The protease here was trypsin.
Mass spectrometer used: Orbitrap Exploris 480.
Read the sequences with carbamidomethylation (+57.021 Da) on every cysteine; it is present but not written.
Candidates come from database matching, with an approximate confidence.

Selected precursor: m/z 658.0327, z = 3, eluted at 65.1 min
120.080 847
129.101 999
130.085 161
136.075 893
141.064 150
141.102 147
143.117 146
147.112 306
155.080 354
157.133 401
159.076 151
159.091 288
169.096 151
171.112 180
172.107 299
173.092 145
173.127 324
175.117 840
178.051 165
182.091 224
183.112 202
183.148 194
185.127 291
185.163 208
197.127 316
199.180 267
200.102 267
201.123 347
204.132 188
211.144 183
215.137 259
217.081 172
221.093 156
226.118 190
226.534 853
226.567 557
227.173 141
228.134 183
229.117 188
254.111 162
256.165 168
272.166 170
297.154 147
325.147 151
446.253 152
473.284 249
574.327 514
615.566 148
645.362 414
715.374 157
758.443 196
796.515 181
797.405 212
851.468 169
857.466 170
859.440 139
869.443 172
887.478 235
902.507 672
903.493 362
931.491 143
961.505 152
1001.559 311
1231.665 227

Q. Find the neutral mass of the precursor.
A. 1971.076 Da; that is (m/z − 1.00728) times 3.

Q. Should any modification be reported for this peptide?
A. No.

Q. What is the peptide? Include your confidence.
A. QAAAASLKTEVGSLATGLAGR
Est. probability: 99%
Other contenders: -

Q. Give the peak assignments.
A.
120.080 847 ?
129.101 999 ?
130.085 161 ?
136.075 893 ?
141.064 150 ?
141.102 147 ?
143.117 146 ?
147.112 306 ?
155.080 354 ?
157.133 401 ?
159.076 151 ?
159.091 288 ?
169.096 151 ?
171.112 180 ?
172.107 299 a2
173.092 145 ?
173.127 324 ?
175.117 840 y1
178.051 165 ?
182.091 224 b2-H2O
183.112 202 ?
183.148 194 ?
185.127 291 ?
185.163 208 ?
197.127 316 ?
199.180 267 ?
200.102 267 b2
201.123 347 ?
204.132 188 ?
211.144 183 ?
215.137 259 ?
217.081 172 ?
221.093 156 ?
226.118 190 ?
226.534 853 ?
226.567 557 ?
227.173 141 ?
228.134 183 ?
229.117 188 ?
254.111 162 b3-NH3
256.165 168 ?
272.166 170 ?
297.154 147 ?
325.147 151 b4-NH3
446.253 152 ?
473.284 249 y5
574.327 514 y6
615.566 148 ?
645.362 414 y7
715.374 157 ?
758.443 196 y8
796.515 181 ?
797.405 212 ?
851.468 169 y18(2+)
857.466 170 ?
859.440 139 ?
869.443 172 ?
887.478 235 ?
902.507 672 y10
903.493 362 ?
931.491 143 ?
961.505 152 ?
1001.559 311 y11
1231.665 227 y13

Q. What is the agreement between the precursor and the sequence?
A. Expected m/z 658.0322; deviation +0.7 ppm.